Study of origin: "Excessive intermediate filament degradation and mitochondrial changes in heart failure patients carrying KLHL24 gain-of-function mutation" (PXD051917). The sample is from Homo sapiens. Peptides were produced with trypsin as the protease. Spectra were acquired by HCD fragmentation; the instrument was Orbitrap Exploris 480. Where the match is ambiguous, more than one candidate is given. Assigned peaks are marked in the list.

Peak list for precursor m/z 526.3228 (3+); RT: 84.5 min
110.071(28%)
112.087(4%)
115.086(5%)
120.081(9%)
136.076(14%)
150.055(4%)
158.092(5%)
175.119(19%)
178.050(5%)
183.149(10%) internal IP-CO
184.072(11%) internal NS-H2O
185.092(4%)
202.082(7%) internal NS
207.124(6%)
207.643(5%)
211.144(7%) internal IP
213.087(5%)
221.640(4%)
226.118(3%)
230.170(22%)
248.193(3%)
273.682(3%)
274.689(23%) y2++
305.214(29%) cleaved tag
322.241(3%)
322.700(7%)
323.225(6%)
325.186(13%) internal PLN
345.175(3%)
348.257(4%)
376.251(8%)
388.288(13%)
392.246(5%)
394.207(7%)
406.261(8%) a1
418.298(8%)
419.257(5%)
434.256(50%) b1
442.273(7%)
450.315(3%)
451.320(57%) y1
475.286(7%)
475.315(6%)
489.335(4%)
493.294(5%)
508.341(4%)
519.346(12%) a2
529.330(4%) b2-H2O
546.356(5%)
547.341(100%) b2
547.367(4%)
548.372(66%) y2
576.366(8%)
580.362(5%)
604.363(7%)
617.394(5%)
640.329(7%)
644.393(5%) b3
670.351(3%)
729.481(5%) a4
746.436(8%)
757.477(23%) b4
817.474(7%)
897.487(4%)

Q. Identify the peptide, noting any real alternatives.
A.
1. (+304.21)-EIPLNSAPK(+304.21) 0.99

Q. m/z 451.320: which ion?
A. The ion observed at m/z 451.320 is y1. It represents the last residue (K), charge 1+.

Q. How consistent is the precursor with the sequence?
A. m/z calculated: 526.3233. Resulting error: -1.0 ppm.

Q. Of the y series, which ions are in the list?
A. y1 and y2.

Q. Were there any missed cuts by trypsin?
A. Count: 0.